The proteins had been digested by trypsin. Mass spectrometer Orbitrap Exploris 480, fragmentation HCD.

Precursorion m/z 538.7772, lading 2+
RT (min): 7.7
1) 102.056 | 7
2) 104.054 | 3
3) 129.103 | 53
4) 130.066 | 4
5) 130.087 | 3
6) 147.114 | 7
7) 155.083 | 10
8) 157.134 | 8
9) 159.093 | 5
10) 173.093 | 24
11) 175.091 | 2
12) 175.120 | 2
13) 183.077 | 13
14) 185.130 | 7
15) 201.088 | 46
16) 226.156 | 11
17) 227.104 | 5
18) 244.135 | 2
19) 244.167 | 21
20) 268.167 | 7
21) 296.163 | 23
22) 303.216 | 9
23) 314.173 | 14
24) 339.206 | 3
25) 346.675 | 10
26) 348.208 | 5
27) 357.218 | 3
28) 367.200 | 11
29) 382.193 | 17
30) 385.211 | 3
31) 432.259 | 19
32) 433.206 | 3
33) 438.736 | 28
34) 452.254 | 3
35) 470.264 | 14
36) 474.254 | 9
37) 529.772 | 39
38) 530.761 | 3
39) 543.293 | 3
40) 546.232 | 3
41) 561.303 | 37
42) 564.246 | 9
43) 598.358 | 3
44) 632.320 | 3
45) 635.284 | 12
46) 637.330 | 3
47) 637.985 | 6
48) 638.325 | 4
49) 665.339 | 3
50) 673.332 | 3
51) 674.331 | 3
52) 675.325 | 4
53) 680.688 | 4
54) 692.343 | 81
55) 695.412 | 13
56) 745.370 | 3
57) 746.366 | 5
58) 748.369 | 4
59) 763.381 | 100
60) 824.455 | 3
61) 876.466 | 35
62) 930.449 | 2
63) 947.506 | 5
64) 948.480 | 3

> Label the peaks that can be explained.
y_1 (147.114) | y_2 (303.216) | y_3 (432.259) | y_4 (561.303) | y_5 (692.343) | y_5++ (346.675) | y_6 (763.381) | y_6++ (382.193) | y_7 (876.466) | y_7++ (438.736) | y_8 (947.506) | y_8++ (474.254) | b_2 (201.088) | b_3 (314.173) | b_4 (385.211) | b_8 (930.449) | y_1-H2O (129.103) | y_1-NH3 (130.087) | y_4-H2O (543.293) | y_5-H2O (674.331) | y_6-H2O (745.370) | b_2-H2O (183.077) | b_3-H2O (296.163) | b_4-H2O (367.200) | a_1 (102.056) | a_2 (173.093) | p-H2O++ (529.772) | int(AL-CO) (157.134) | int(AL) (185.130) | immonium M (104.054)

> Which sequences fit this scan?
EALAMEERK
Probability: 0.99
Other possibilities: none close
Probable co-eluting peptide: LKDEKGKDQTWEPKPEPK, charge 4, m/z 539.04; its peaks: y_2 (244.167) | b_3 (357.218) | y_4 (470.264) | y_5 (598.358) | y_6 (695.412) | y_7 (824.455)